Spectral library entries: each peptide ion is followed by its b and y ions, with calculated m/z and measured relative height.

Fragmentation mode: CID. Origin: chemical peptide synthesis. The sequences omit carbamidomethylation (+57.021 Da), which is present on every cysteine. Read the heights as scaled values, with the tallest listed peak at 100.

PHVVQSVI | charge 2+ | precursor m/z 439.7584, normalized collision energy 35
132.1019 14 y_1
231.1703 4 y_2
235.1190 4 b_2
318.2024 9 y_3
324.6768 5 b_6++
334.1874 4 b_3
374.2110 97 b_7++
391.2320 3 y_7++
433.2558 8 b_4
446.2609 3 y_4
545.3293 4 y_5
561.3143 20 b_5
648.3464 20 b_6
747.4148 100 b_7

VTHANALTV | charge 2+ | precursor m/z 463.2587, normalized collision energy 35
201.1234 5 b_2
219.1339 66 y_2
332.2180 5 y_3
354.1954 8 b_7++
404.7192 55 b_8++
413.7245 3 y_8++
523.2623 5 b_5
594.2994 8 b_6
707.3835 100 b_7
808.4312 50 b_8

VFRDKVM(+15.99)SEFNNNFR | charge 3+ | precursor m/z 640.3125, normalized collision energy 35
322.1874 8 y_2
373.2214 15 b_6++
403.2452 8 b_3
406.1959 8 y_6++
436.2303 12 y_3
446.7391 8 b_7++
490.2551 8 b_8++
514.2332 12 y_8++
518.2722 12 b_4
550.2732 31 y_4
554.7764 15 b_9++
587.7509 8 y_9++
628.3106 19 b_10++
646.3671 19 b_5
664.3162 62 y_5
685.3321 12 b_11++
742.3536 8 b_12++
745.4355 23 b_6
758.8461 8 y_12++
799.3750 12 b_13++
811.3846 100 y_6
836.8967 8 y_13++
892.4709 8 b_7
910.4308 8 y_14++
940.4272 19 y_7
1027.4592 46 y_8
1174.4946 4 y_9

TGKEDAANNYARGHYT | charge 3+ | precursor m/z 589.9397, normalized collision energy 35
283.1288 7 y_2
287.1714 2 b_3
394.1827 2 b_8++
416.2140 5 b_4
434.2090 1 y_7++
451.2041 2 b_9++
477.2092 1 y_4
491.2305 2 y_8++
531.2409 19 b_5
532.7358 6 b_10++
548.2520 3 y_9++
568.2543 2 b_11++
583.7705 2 y_10++
602.2780 2 b_6
619.2891 9 y_11++
633.3104 2 y_5
646.3049 4 b_12++
673.3151 4 b_7
674.8157 3 b_13++
676.8026 14 y_12++
704.3475 8 y_6
741.3239 29 y_13++
743.3451 100 b_14++
787.3581 2 b_8
805.3713 3 y_14++
824.8768 10 b_15++
833.8820 4 y_15++
867.4108 3 y_7
901.4010 2 b_9
981.4537 1 y_8

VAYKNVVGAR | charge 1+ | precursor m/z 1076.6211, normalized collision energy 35
334.1761 4 b_3
402.2459 13 y_4
462.2711 15 b_4
501.3144 13 y_5
576.3140 56 b_5
615.3573 23 y_6
675.3824 100 b_6
743.4523 31 y_7
774.4509 94 b_7
831.4723 24 b_8
902.5094 90 b_9
906.5156 24 y_8
977.5527 10 y_9

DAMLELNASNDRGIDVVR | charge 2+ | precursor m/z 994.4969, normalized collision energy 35
318.1118 2 b_3
373.2558 34 y_3
431.1959 1 b_4
488.2827 3 y_4
560.2385 3 b_5
565.7993 1 y_10++
601.3668 3 y_5
658.3882 15 y_6
673.3225 3 b_6
714.8813 11 y_13++
779.4026 3 y_14++
814.4894 24 y_7
835.9446 2 y_15++
857.9069 1 b_16++
858.4026 4 b_8
901.4649 4 y_16++
929.5163 5 y_8
936.9835 100 y_17++
1174.5045 3 b_11
1201.6284 1 y_11
1330.6056 5 b_12
1500.7111 8 b_14
1615.7380 37 b_15
1714.8065 2 b_16
1813.8749 6 b_17

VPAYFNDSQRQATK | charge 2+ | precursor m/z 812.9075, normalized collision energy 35
248.1605 2 y_2
268.1656 2 b_3
319.1976 2 y_3
409.7276 1 y_7++
431.2289 5 b_4
447.2562 3 y_4
467.2411 1 y_8++
524.2625 2 y_9++
578.2973 6 b_5
597.7968 4 y_10++
603.3573 8 y_5
653.8124 5 b_11++
679.3284 46 y_11++
689.3309 15 b_12++
692.3402 7 b_6
714.8469 38 y_12++
731.4158 19 y_6
739.8548 8 b_13++
763.3734 100 y_13++
807.3672 1 b_7
818.4479 15 y_7
894.3992 2 b_8
933.4749 10 y_8
1022.4578 2 b_9
1047.5178 25 y_9
1178.5588 9 b_10
1194.5862 19 y_10
1306.6174 5 b_11
1357.6495 7 y_11
1377.6545 10 b_12
1428.6866 8 y_12
1478.7023 6 b_13

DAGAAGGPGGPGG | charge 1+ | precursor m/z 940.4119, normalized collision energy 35
287.1350 4 y_4
441.2092 84 y_6
498.2307 38 y_7
500.2100 1 b_7
555.2521 58 y_8
597.2627 1 b_8
626.2892 38 y_9
654.2842 15 b_9
697.3264 10 y_10
711.3057 100 b_10
754.3478 39 y_11
808.3584 8 b_11
825.3849 4 y_12
865.3799 21 b_12

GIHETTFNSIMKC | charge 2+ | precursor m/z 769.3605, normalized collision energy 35
307.1435 13 y_2
308.1717 11 b_3
437.2143 17 b_4
438.1839 19 y_3
494.2302 3 b_9++
500.7332 2 y_8++
538.2620 12 b_5
550.7722 4 b_10++
551.2680 8 y_4
615.7783 5 y_10++
616.2924 6 b_11++
638.3000 17 y_5
639.3097 14 b_6
680.3399 30 b_12++
684.3077 100 y_11++
740.8498 6 y_12++
752.3430 59 y_6
786.3781 9 b_7
899.4114 14 y_7
900.4210 21 b_8
987.4531 12 b_9
1000.4590 19 y_8
1100.5371 29 b_10
1101.5067 40 y_9
1230.5493 24 y_10
1231.5776 68 b_11
1359.6726 14 b_12
1367.6083 2 y_11

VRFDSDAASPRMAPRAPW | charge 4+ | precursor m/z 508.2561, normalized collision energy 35
205.0972 2 y_1
256.1768 3 b_2
259.6397 1 b_4++
302.1499 1 y_2
303.1557 4 b_5++
313.6741 5 y_5++
328.8447 2 y_8+++
360.6692 23 b_6++
361.1956 10 y_9+++
373.1870 5 y_3
390.2063 11 y_10+++
396.1878 32 b_7++
401.5353 2 b_11+++
403.2452 1 b_3
413.8853 17 y_11+++
431.7063 70 b_8++
437.5644 16 y_12+++
445.2154 4 b_12+++
468.8945 14 b_13+++
475.2223 25 b_9++
475.9067 12 y_13+++
492.7635 18 y_8++
501.2454 2 b_14+++
518.2722 7 b_4
541.2899 74 y_9++
543.2597 4 y_15+++
553.2791 1 b_15+++
576.9581 4 b_16+++
584.8058 100 y_10++
592.2825 5 y_16+++
605.3042 10 b_5
609.3091 16 b_17+++
620.3244 68 y_11++
626.3409 15 y_5
644.3162 4 y_17+++
655.8430 23 y_12++
667.3195 3 b_12++
697.3780 1 y_6
702.8381 5 b_13++
713.3564 12 y_13++
720.3311 20 b_6
791.3682 9 b_7
862.4053 2 b_8

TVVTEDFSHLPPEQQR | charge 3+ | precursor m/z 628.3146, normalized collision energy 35
201.1234 3 b_2
300.1918 1 b_3
377.6957 6 y_6++
508.7378 2 b_9++
546.2833 1 y_9++
565.2798 2 b_10++
613.8062 5 b_11++
619.8174 6 y_10++
657.3315 5 y_5
677.3309 3 y_11++
741.8522 4 y_12++
754.3842 4 y_6
792.3774 19 b_7
841.9103 100 y_14++
854.9125 1 b_15++
1016.4683 1 b_9
1129.5524 3 b_10

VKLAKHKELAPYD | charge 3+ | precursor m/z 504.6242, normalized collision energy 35
228.1707 2 b_2
297.1081 3 y_2
341.2547 1 b_3
394.1609 9 y_3
412.2918 2 b_4
465.1980 2 y_4
486.7429 5 y_8++
524.3373 5 b_9++
540.3868 2 b_5
550.7904 2 y_9++
559.8558 17 b_10++
586.3090 2 y_10++
608.3823 17 b_11++
642.8510 35 y_11++
689.9139 100 b_12++
707.3246 5 y_6

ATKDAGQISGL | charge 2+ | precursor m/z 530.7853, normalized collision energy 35
173.0921 8 b_2
189.1234 16 y_2
244.1292 1 b_5++
276.1554 42 y_3
301.1870 4 b_3
389.2395 48 y_4
393.2112 6 b_8++
416.2140 16 b_4
436.7273 18 b_9++
444.7429 8 y_9++
465.2380 32 b_10++
487.2511 45 b_5
495.2667 9 y_10++
517.2980 9 y_5
544.2725 9 b_6
574.3195 26 y_6
645.3566 8 y_7
672.3311 63 b_7
760.3835 14 y_8
785.4152 100 b_8
872.4472 39 b_9
888.4785 29 y_9
929.4687 16 b_10